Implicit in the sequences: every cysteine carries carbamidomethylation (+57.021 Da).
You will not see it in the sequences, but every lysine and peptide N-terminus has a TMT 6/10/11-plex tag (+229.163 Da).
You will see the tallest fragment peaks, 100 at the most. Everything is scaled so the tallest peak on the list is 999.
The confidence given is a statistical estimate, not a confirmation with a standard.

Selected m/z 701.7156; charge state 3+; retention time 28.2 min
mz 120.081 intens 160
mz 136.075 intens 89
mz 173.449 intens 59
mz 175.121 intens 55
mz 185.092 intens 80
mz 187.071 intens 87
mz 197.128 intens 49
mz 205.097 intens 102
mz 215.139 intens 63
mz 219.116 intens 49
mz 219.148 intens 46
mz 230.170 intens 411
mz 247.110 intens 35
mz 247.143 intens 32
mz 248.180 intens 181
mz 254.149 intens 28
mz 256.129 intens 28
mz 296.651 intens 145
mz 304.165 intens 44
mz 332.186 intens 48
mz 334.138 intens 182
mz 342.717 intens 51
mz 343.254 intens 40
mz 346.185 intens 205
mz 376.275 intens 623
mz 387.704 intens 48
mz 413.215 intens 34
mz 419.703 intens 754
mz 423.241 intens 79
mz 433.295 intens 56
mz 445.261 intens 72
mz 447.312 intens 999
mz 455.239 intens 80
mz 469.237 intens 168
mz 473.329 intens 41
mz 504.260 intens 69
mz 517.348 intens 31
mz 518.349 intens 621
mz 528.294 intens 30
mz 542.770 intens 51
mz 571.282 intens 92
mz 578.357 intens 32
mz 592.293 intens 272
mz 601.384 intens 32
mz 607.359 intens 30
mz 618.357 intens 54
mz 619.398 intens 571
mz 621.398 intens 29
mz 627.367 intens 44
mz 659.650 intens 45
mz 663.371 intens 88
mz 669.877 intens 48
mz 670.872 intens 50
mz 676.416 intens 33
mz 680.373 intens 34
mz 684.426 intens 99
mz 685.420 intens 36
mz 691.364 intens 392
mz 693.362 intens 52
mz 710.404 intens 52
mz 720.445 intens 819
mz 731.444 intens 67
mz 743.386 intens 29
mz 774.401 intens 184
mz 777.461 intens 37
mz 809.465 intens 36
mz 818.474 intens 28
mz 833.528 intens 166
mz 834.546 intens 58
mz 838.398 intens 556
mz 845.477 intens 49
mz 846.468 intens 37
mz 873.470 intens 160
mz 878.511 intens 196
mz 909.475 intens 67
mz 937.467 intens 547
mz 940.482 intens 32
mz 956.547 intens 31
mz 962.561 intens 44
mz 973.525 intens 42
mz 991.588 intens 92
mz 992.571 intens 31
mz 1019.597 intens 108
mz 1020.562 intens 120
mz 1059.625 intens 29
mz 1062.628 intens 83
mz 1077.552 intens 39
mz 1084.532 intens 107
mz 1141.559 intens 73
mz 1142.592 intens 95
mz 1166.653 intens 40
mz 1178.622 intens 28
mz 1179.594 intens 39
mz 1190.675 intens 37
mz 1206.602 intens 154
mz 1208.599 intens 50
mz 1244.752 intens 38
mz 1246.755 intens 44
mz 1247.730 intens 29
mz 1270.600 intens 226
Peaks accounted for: 376.275 y1 +K; 447.312 y2 +A; 518.349 y3 +A; 619.398 y4 +T; 720.445 y5 +T; 833.528 y6 +I; 962.561 y7 +E; 1019.597 y8 +G; 1166.653 y9 +F; 445.261 b2 +TN; 592.293 b3 +M(ox); 691.364 b4 +V; 838.398 b5 +M(ox); 937.467 b6 +V; 1084.532 b7 +F; 1141.559 b8 +G; 1270.600 b9 +E; 601.384 y4-H2O; 528.294 b3-CH4SO; 627.367 b4-CH4SO; 774.401 b5-CH4SO; 873.470 b6-CH4SO; 1077.552 b8-CH4SO; 1206.602 b9-CH4SO; 663.371 a4; 909.475 a6; 187.071 int. GE; 197.128 int. IT-H2O; 205.097 int. FG; 215.139 int. IT; 219.116 int. M(ox)V-CO; 219.148 int. VF-CO; 247.110 int. M(ox)V; 247.143 int. VF; 304.165 int. VFG; 334.138 int. FGE; 120.081 imm(F); 230.170 cleaved tag
Candidate: TNM(ox)VM(ox)VFGEITTAAK (very likely, 90%)
Chemical formula: C86[13C]8H157N19[15N]2O28S2 | Monoisotopic mass: 2102.1157 Da | Precursor mass error: +4.4 ppm | Share of listed intensity explained: 65% | Bond coverage: 13 of 14 | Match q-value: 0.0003 | Source protein: S-adenosylmethionine synthase 3 (METK3, Q9SJL8) | Position in protein: 48-62 | Neutral mass: 2102.125 Da

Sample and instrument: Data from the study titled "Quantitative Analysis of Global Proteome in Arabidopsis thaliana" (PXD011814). This sample is of Arabidopsis thaliana origin. Quantitative proteomics of Arabidopsis thaliana seedlings comparing the gr1 mutant with wild type. Samples were TMT 6-plex labelled, pooled and fractionated by high pH reverse-phase HPLC, so each run is one fraction of the mixed sample. Recorded for this sample: material: seedling. Protease: trypsin. Precursors were fragmented using HCD; instrument: Q Exactive.